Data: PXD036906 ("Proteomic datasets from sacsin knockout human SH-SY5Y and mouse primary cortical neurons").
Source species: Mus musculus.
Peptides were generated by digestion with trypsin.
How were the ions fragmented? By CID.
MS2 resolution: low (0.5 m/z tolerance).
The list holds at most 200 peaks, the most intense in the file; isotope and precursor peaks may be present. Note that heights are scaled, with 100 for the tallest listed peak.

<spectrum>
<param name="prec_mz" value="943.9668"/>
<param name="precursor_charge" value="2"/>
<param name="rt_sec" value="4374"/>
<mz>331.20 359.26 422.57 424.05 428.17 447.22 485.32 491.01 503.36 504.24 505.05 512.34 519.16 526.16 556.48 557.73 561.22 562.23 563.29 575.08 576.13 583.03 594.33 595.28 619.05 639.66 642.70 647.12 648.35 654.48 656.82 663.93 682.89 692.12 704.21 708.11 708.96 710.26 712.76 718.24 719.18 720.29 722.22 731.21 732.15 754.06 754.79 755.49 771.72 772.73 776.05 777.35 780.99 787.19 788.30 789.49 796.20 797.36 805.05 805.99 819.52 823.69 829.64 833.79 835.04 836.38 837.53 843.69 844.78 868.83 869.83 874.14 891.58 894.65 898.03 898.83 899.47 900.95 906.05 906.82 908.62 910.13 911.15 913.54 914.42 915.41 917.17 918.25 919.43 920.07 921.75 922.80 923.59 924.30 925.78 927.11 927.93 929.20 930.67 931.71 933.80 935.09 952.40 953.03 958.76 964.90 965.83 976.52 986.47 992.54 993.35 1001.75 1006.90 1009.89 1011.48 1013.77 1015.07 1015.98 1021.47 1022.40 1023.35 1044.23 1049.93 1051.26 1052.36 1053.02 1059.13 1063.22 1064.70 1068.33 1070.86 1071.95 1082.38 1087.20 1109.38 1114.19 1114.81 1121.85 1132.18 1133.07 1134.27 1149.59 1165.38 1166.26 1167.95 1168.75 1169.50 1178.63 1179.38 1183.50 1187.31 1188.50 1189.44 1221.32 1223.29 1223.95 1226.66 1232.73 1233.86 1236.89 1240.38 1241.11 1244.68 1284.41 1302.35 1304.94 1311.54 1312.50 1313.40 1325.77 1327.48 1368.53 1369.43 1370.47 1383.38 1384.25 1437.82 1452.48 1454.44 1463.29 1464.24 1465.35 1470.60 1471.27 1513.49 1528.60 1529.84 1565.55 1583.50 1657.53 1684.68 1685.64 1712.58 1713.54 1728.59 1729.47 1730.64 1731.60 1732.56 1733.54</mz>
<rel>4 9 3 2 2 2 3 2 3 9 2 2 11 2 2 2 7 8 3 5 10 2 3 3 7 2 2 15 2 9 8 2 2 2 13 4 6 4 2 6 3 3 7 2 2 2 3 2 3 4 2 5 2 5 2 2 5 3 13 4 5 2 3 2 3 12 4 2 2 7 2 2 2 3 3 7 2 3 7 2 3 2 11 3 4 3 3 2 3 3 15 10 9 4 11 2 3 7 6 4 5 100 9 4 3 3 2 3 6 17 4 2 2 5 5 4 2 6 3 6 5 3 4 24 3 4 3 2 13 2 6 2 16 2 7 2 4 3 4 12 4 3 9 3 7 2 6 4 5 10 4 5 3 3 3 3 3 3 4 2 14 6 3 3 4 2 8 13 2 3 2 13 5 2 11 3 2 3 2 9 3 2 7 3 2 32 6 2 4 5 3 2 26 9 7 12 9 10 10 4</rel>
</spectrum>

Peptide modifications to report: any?
Yes; a TMT 6/10/11-plex tag on the N-terminus and carbamidomethylation on C2.

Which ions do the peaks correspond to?
359.26 b1 | 491.01 a2 | 504.24 y4 | 505.05 y4 iso1 | 519.16 b2 | 575.08 y5 | 576.13 b3 | 647.12 b4 | 704.21 b5 | 722.22 y6 | 787.19 b6-18 | 788.30 b6-18 iso1 | 805.05 b6 | 805.99 b6 iso1 | 836.38 y7 | 837.53 y7 iso1 | 935.09 p-18^2 | 952.40 b7 | 1051.26 b8 | 1052.36 b8 iso1 | 1082.38 y9 | 1165.38 b9 | 1166.26 b9 iso1 | 1183.50 y10 | 1240.38 y11 | 1311.54 y12 | 1312.50 b10 | 1313.40 b10 iso1 | 1368.53 y13 | 1369.43 y13 iso1 | 1383.38 b11 | 1384.25 b11 iso1 | 1452.48 b12-18 | 1470.60 b12 | 1528.60 y14 | 1712.58 b14 | 1713.54 b14 iso1

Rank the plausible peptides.
(tmt)-EC(cam)GAGTFVNFASLER (very strong, 99%)

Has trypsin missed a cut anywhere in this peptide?
Missed sites: 0.

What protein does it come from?
Receptor-type tyrosine-protein phosphatase O (Ptpro, E9Q612), residues 864 to 878; the same sequence is also encoded elsewhere (other genes: 1).

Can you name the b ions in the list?
b1, b2, b3, b4, b5, b6, b7, b8, b9, b10, b11, b12 and b14.